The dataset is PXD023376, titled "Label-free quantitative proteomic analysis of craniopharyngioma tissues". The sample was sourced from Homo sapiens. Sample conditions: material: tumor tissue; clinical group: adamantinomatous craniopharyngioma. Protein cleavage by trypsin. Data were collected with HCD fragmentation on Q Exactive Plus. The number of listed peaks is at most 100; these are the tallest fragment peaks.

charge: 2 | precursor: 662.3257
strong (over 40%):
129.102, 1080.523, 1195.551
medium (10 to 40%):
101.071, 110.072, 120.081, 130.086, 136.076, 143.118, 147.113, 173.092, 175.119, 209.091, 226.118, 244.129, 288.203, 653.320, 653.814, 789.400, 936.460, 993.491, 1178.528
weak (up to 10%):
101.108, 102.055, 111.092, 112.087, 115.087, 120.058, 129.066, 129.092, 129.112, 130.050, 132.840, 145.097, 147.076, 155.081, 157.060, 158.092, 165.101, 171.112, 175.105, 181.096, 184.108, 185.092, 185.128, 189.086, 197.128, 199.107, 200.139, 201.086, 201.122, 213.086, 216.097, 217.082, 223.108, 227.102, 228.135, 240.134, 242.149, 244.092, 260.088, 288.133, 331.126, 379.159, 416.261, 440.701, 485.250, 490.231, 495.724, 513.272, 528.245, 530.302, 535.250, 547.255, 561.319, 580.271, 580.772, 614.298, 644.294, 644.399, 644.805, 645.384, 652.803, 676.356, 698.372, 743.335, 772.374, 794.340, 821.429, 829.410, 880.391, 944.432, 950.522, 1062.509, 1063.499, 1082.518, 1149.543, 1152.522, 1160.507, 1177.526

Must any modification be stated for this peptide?
No modifications to list.

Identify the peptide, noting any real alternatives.
KDSGFQMNQLR
Probability: 0.99
Lower-ranked matches: none close

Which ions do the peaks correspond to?
175.119 → y1+
288.203 → y2+
416.261 → y3+
530.302 → y4+
789.400 → y6+
936.460 → y7+
993.491 → y8+
1080.523 → y9+
1195.551 → y10+
244.129 → b2+
535.250 → b5+
794.340 → b7+
1149.543 → b10+
158.092 → y1-NH3+
513.272 → y4-NH3+
772.374 → y6-NH3+
1062.509 → y9-H2O+
1063.499 → y9-NH3+
1177.526 → y10-H2O+
1178.528 → y10-NH3+
226.118 → b2-H2O+
227.102 → b2-NH3+
101.108 → a1+
653.320 → precursor-H2O++
653.814 → precursor-NH3++
242.149 → QL internal
260.088 → DSG internal
101.071 → imm Q
112.087 → imm R-NH3
120.081 → imm F
129.112 → imm R

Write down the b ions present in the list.
b2, b5, b7 and b10.

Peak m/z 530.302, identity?
The peak at m/z 530.302 is assigned to y4+, which represents the last 4 residues (NQLR), charge 1+.